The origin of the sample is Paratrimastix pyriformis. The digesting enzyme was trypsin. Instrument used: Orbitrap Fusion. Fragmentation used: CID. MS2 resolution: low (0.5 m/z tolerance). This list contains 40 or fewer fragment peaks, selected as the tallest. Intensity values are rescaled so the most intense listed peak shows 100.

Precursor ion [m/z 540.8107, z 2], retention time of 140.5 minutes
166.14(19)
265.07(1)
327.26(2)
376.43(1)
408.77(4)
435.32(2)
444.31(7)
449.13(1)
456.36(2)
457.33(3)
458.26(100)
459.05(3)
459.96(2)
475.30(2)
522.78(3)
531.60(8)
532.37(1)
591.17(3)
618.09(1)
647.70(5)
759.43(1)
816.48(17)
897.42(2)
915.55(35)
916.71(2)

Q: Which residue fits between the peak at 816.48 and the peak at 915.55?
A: That is a gap of 99.07, so it matches valine (V) (residue mass 99.07).

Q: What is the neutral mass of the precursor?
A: The m/z less the proton mass (1.00728), all multiplied by 2, is 1079.607 Da.

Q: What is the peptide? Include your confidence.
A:
#1 [TMT6plex]-LISTDGVF [secure, 99%]

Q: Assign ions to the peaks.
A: b7 at 915.55, y1 at 166.14, b6 at 816.48, b2 at 456.36, b7 iso1 at 916.71, b5 at 759.43

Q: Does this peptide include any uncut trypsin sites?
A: None were missed.

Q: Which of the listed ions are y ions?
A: y1.

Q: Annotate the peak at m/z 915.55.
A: The identity of the m/z 915.55 peak is b7: the first 7 residues (LISTDGV), charge 1+.